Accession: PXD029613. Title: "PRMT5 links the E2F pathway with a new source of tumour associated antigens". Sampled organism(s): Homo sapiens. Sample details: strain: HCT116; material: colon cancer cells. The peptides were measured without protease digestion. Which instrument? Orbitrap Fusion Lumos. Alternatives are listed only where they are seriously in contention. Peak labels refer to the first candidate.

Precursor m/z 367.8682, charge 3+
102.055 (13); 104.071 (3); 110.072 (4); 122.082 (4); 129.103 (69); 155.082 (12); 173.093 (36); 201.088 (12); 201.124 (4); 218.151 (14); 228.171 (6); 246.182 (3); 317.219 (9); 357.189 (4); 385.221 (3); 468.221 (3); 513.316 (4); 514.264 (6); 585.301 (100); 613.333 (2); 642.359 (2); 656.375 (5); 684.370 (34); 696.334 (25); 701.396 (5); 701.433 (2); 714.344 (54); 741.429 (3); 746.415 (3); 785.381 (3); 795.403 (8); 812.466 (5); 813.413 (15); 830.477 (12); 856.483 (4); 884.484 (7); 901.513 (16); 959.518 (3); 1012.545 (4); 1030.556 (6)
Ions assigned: 218.151 -> y2; 317.219 -> y3; 701.433 -> y6; 830.477 -> y7; 901.513 -> y8; 1030.556 -> y9; 201.088 -> b2; 785.381 -> b7; 1012.545 -> b9; 201.124 -> y2-NH3; 812.466 -> y7-H2O; 884.484 -> y8-NH3; 173.093 -> a2; 357.189 -> internal AER; 385.221 -> internal RLD; 514.264 -> internal ERLD; 102.055 -> imm. E
Rank 1: AEAERLDVKA [confident, 99%]
Modified residues: none; Elemental formula: C46H80N14O17; Mass error: +0.2 ppm; Matched intensity: 30%; Bond coverage: 7 of 9; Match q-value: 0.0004; Order taken from the database: R5-D7